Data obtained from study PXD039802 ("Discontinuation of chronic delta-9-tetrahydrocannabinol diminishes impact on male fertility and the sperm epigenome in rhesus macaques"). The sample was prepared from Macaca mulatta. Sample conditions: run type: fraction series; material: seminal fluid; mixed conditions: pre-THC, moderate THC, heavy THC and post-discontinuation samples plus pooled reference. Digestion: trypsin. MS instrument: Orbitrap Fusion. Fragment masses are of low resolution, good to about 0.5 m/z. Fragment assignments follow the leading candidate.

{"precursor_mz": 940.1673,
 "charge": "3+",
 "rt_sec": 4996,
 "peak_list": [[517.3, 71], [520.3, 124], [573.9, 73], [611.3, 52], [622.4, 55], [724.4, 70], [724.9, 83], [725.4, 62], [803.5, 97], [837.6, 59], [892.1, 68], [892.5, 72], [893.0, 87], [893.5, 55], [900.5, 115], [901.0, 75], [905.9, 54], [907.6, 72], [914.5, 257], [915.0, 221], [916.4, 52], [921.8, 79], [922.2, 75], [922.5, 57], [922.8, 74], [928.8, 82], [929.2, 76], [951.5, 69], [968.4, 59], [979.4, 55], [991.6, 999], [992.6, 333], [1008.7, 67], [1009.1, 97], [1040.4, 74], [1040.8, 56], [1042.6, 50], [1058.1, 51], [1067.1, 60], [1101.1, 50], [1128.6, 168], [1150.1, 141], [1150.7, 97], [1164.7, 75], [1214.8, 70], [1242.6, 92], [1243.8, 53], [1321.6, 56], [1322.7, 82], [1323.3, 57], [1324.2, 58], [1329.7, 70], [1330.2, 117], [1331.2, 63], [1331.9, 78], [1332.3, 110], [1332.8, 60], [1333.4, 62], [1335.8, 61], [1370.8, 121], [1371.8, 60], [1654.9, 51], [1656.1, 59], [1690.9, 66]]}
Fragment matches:
y6: 724.4
y7 +L: 837.6
y9 +PG: 991.6
y10 +H: 1128.6
y11 +N: 1242.6
y12 +Q: 1370.8
y15 +GNI: 1654.9
y18++ +FTL: 1008.7
y21++ +PGE: 1150.1
b2 +[TMTpro]-SQ: 520.3
b5 +PGE: 803.5
b8 +FTL: 1164.7
b10 +GN: 1335.8
b11++ +I: 724.9
b13 +QN: 1690.9
b14++ +H: 914.5
b22++: 1322.7
a6: 922.5
y9 13C: 992.6
y11 13C: 1243.8
y12 13C: 1371.8
y15 13C: 1656.1
Proposed peptides:
1) [TMTpro]-SQPGEFTLGNIQNHPGLTSYVVR 99%
Modified residues: a TMTpro tag on the N-terminus
Monoisotopic mass: 2817.4734 Da
Precursor error: +2.4 ppm
Backbone bonds with an ion: 11 of 22
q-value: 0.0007
Cleavage: one end was not made by the enzyme